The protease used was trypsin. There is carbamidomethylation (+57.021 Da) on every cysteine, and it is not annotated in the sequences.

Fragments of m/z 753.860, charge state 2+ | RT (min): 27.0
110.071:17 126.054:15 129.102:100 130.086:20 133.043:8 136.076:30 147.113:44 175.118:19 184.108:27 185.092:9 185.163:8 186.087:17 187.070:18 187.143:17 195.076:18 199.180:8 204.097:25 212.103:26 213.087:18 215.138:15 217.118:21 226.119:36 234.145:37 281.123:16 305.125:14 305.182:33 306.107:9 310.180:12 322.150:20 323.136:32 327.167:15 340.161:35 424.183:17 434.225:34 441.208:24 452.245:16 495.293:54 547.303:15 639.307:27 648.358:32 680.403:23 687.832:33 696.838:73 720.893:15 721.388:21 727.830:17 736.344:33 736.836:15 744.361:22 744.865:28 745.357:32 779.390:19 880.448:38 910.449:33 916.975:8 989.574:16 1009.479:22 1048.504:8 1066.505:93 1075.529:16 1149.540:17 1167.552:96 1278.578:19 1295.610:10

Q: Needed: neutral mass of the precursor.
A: M = (m/z − 1.00728) × 2 = 1505.705 Da.

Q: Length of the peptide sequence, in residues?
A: Number of residues: 14.

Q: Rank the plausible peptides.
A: NPQTGETMTIEASK [confident, 99%]

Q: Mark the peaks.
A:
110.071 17 unknown
126.054 15 unknown
129.102 100 y1-H2O
130.086 20 y1-NH3
133.043 8 unknown
136.076 30 unknown
147.113 44 y1
175.118 19 unknown
184.108 27 a2
185.092 9 unknown
185.163 8 unknown
186.087 17 unknown
187.070 18 int(GE)
187.143 17 int(TI-CO)
195.076 18 b2-NH3
199.180 8 unknown
204.097 25 unknown
212.103 26 b2
213.087 18 unknown
215.138 15 int(TI)
217.118 21 y2-NH3
226.119 36 int(PQ)
234.145 37 y2
281.123 16 unknown
305.125 14 unknown
305.182 33 y3
306.107 9 unknown
310.180 12 unknown
322.150 20 b3-H2O
323.136 32 b3-NH3
327.167 15 int(PQT)
340.161 35 b3
424.183 17 b4-NH3
434.225 34 y4
441.208 24 b4
452.245 16 unknown
495.293 54 unknown
547.303 15 y5
639.307 27 y12-H2O++
648.358 32 y6
680.403 23 unknown
687.832 33 y13-H2O++
696.838 73 y13++
720.893 15 unknown
721.388 21 unknown
727.830 17 unknown
736.344 33 unknown
736.836 15 unknown
744.361 22 unknown
744.865 28 precursor-H2O++
745.357 32 unknown
779.390 19 y7
880.448 38 y8
910.449 33 unknown
916.975 8 unknown
989.574 16 unknown
1009.479 22 y9
1048.504 8 y10-H2O
1066.505 93 y10
1075.529 16 unknown
1149.540 17 y11-H2O
1167.552 96 y11
1278.578 19 y12-NH3
1295.610 10 y12